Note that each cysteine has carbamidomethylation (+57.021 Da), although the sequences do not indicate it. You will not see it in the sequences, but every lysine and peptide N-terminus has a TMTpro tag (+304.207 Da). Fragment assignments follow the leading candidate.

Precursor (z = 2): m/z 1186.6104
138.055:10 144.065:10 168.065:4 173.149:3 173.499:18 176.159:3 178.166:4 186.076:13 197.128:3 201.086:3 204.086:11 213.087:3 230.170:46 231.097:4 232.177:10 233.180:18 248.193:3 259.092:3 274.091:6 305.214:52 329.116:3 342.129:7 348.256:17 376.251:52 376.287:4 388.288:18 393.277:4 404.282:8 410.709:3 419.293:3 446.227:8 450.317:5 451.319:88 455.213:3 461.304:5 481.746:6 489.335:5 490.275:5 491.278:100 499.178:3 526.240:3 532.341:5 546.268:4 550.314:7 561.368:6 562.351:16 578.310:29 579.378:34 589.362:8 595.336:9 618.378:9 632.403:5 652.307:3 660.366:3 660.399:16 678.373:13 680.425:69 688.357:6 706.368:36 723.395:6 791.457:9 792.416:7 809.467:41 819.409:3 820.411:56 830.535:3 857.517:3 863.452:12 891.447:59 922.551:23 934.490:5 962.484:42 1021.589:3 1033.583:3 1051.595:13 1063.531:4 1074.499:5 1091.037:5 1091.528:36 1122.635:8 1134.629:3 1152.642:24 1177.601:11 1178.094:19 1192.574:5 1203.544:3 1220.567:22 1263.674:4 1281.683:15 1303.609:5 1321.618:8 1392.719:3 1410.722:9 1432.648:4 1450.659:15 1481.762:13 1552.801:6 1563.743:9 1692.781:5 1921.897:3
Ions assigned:
y1 +K: 451.319
y2 +Q: 579.378
y3 +T: 680.425
y4 +E: 809.467
y5 +L: 922.551
y6 +E: 1051.595
y7 +T: 1152.642
y8 +E: 1281.683
y9 +E: 1410.722
y10 +A: 1481.762
y11 +A: 1552.801
b1 +A: 376.251
b2 +D: 491.278
b3 +S: 578.310
b4 +Q: 706.368
b5 +N: 820.411
b6 +A: 891.447
b7 +A: 962.484
b8 +E: 1091.528
b9 +E: 1220.567
b10 +T: 1321.618
b11 +E: 1450.659
b12 +L: 1563.743
b13 +E: 1692.781
b15 +TQ: 1921.897
y2-H2O: 561.368
y2-NH3: 562.351
y4-H2O: 791.457
y6-H2O: 1033.583
y7-H2O: 1134.629
y8-H2O: 1263.674
y9-H2O: 1392.719
b4-H2O: 688.357
b8-NH3: 1074.499
b9-NH3: 1203.544
b10-H2O: 1303.609
b11-H2O: 1432.648
a1: 348.256
a3: 550.314
a4: 678.373
a5: 792.416
a6: 863.452
a7: 934.490
a8: 1063.531
a9: 1192.574
prec-H2O++: 1177.601
prec-NH3++: 1178.094
int AE: 201.086
int ET-H2O: 213.087
int ET: 231.097
int EE: 259.092
cleaved tag: 305.214
Proposed peptide: ADSQNAAEETELETQK
P(correct): 99%
Modifications: only the fixed ones; Formula: C86[13C]14H164N22[15N]4O39; Precursor error: +2.6 ppm; Explained intensity: 75%; Cleavages seen: 15 of 15; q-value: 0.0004; From protein: WD repeat-containing protein 44 (Wdr44, Q9R037); Position in protein: 114-129; Stretches of unproven order: none

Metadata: The sample derives from Rattus norvegicus. Experimental condition: material: whole brain. The digest was prepared with trypsin. These are HCD spectra acquired on Orbitrap Fusion.